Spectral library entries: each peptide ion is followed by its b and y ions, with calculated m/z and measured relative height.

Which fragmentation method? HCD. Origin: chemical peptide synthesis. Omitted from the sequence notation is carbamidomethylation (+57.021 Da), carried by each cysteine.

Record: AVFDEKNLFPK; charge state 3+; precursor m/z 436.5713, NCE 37
147.1128  0.25 = y1, 171.1128  0.18 = b2, 244.1656  1.00 = y2, 373.7316  0.03 = y6(2+), 391.2340  0.16 = y3, 433.2082  0.01 = b4, 438.2529  0.03 = y7(2+), 495.7664  0.05 = y8(2+), 504.3181  0.04 = y4, 569.3006  0.06 = y9(2+)
618.3610  0.09 = y5, 746.4559  0.07 = y6, 804.3887  0.01 = b7, 875.4985  0.04 = y7, 990.5255  0.05 = y8

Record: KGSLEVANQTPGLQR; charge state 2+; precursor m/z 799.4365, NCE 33
175.1190  0.05 = y1, 186.1237  0.03 = b2, 273.1557  0.02 = b3, 303.1775  0.02 = y2, 386.2398  0.03 = b4, 416.2616  0.01 = y3, 473.2831  0.01 = y4, 515.2824  0.06 = b5, 570.3358  0.19 = y5, 614.3508  0.07 = b6
671.3835  0.09 = y6, 685.3879  0.05 = b7, 735.3890  0.01 = y14(2+), 799.4308  1.00 = b8, 799.4421  1.00 = y7, 913.4850  0.14 = y8, 927.4894  0.02 = b9, 984.5221  0.27 = y9, 1028.5371  0.03 = b10, 1083.5906  0.15 = y10
1212.6332  0.10 = y11, 1325.7172  0.03 = y12, 1412.7493  0.01 = y13, 1469.7706  0.05 = y14

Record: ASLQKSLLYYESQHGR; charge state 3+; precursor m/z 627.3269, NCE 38
159.0764  0.14 = b2, 175.1190  1.00 = y1, 232.1404  0.31 = y2, 272.1605  0.05 = b3, 357.1699  0.08 = y6(2+), 369.1993  0.30 = y3, 438.7016  0.06 = y7(2+), 497.2579  0.15 = y4, 520.2332  0.06 = y8(2+), 584.2899  1.00 = y5
615.3461  0.16 = b6, 713.3325  0.88 = y6, 728.4301  0.21 = b7, 841.5142  0.17 = b8, 876.3959  0.81 = y7, 1004.5775  0.06 = b9, 1039.4592  0.44 = y8, 1152.5432  0.15 = y9, 1352.6593  0.09 = y11

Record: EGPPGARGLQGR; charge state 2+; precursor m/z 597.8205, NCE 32
175.1190  0.07 = y1, 187.0713  0.02 = b2, 232.1404  0.03 = y2, 284.1241  0.02 = b3, 360.1990  0.02 = y3, 456.2621  0.01 = y9(2+), 473.2831  0.01 = y4, 504.7885  0.10 = y10(2+), 530.3045  0.06 = y5, 533.2993  1.00 = y11(2+)
665.3365  0.01 = b7, 835.4421  0.01 = b9, 911.5170  0.01 = y9, 963.5007  0.02 = b10, 1020.5221  0.05 = b11

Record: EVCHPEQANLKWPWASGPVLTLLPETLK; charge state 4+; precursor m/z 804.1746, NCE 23
147.1128  0.05 = y1, 229.1183  0.02 = b2, 260.1969  0.01 = y2, 294.1736  0.04 = y5(2+), 350.7156  0.02 = y6(2+), 361.2445  0.04 = y3, 389.1489  0.01 = b3, 457.7815  0.07 = y8(2+), 514.3235  0.07 = y9(2+), 526.2078  0.04 = b4
533.2245  0.03 = b9(2+), 587.3399  1.00 = y5, 589.7666  0.04 = b10(2+), 612.3841  0.21 = y11(2+), 616.2946  0.03 = b15(3+), 640.8948  0.05 = y12(2+), 653.8141  0.06 = b11(2+), 664.3124  0.03 = b17(3+), 684.4109  0.03 = y13(2+), 696.6634  0.07 = b18(3+)
700.4240  0.85 = y6, 729.6862  0.14 = b19(3+), 746.8537  0.18 = b12(2+), 767.3809  0.15 = b20(3+), 801.0634  0.21 = b21(3+), 813.5081  0.48 = y7, 838.7581  0.02 = b22(3+), 876.4528  0.03 = b23(3+), 888.4197  0.06 = b14(2+), 914.5557  0.68 = y8
923.9383  0.18 = b15(2+), 967.4543  0.12 = b16(2+), 995.9651  0.37 = b17(2+), 1027.6398  0.22 = y9, 1094.0256  0.26 = b19(2+), 1150.5676  0.05 = b20(2+), 1178.5259  0.04 = b10, 1201.0916  0.05 = b21(2+), 1223.7610  0.03 = y11, 1257.6335  0.02 = b22(2+)

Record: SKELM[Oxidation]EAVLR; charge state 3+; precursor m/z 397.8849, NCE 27
173.0921  0.01 = b3(2+), 175.1190  0.24 = y1, 194.1394  0.03 = y3(2+), 216.1343  0.11 = b2, 229.6579  0.01 = y4(2+), 288.2030  0.43 = y2, 294.1792  0.01 = y5(2+), 303.1518  0.10 = b5(2+), 345.1768  0.08 = b3, 367.6731  0.07 = b6(2+)
387.2714  1.00 = y3, 403.1917  0.01 = b7(2+), 424.2390  0.01 = y7(2+), 458.2609  0.14 = b4, 458.3085  0.47 = y4, 552.8077  0.06 = y9(2+), 587.3511  0.59 = y5, 605.2963  0.10 = b5, 734.3389  0.16 = b6, 805.3760  0.04 = b7

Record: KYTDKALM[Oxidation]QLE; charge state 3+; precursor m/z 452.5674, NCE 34
148.0604  1.00 = y1, 261.1445  0.07 = y2, 292.1656  0.07 = b2, 354.1898  0.01 = b6(2+), 393.2133  0.03 = b3, 410.7318  0.11 = b7(2+), 484.2495  0.13 = b8(2+), 548.2788  0.10 = b9(2+), 604.8208  0.01 = b10(2+), 636.3351  0.02 = b5
707.3723  0.04 = b6, 820.4564  0.04 = b7, 967.4918  0.02 = b8